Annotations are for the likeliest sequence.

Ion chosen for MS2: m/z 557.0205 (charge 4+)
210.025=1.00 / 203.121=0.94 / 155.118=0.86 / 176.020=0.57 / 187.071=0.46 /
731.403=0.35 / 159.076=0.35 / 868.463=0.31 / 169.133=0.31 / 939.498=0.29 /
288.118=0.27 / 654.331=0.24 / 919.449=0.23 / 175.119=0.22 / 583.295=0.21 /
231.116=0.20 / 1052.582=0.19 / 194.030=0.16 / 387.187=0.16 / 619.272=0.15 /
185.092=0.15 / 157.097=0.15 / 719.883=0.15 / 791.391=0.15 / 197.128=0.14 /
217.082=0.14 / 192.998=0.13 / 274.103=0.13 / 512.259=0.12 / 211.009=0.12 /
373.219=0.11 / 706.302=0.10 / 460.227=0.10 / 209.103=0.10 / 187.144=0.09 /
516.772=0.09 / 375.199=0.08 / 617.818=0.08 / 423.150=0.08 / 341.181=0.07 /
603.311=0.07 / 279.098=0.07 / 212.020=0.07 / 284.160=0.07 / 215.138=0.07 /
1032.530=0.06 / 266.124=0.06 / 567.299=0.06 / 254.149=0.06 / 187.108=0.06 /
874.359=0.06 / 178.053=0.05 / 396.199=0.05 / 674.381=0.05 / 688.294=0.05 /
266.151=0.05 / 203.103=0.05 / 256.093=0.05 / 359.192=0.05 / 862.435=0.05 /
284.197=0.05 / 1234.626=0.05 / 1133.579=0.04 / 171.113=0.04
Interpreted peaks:
- a2, 159.076
- y1, 175.119
- b2, 187.071
- internal PVG, 254.149
- b3-H2O, 256.093
- internal GAH, 266.124
- internal SPV-H2O, 266.151
- b3, 274.103
- internal SPV, 284.160
- internal SPVG, 341.181
- y3, 375.199
- y7^2, 396.199
- internal GSYD, 423.150
- y9^2, 460.227
- y4, 512.259
- y10^2, 516.772
- y11^2, 567.299
- y5, 583.295
- y12^2, 617.818
- internal PVGSYD, 619.272
- y6, 654.331
- y7, 791.391
- y8, 862.435
- b9-H2O, 874.359
- y9, 919.449
- y10, 1032.530
- y11, 1133.579
- y12, 1234.626
Potential peptides:
- GESPVGSYDVTTLGAHAAHAER (99%)
Mass error: +0.9 ppm
Matched intensity: 31%
Bond coverage: 13 of 21
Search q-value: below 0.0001
Protein match: Uncharacterized protein (LtaPh_2716400, A0A640KKM9)
Residues the ladder does not order: G1-E2, P4-V10, A20-E21

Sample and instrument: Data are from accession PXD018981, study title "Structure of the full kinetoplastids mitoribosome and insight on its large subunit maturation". Organisms in this study: Leishmania tarentolae and Trypanosoma cruzi cruzi. Protease: trypsin. How were the spectra acquired? On Q Exactive, using HCD.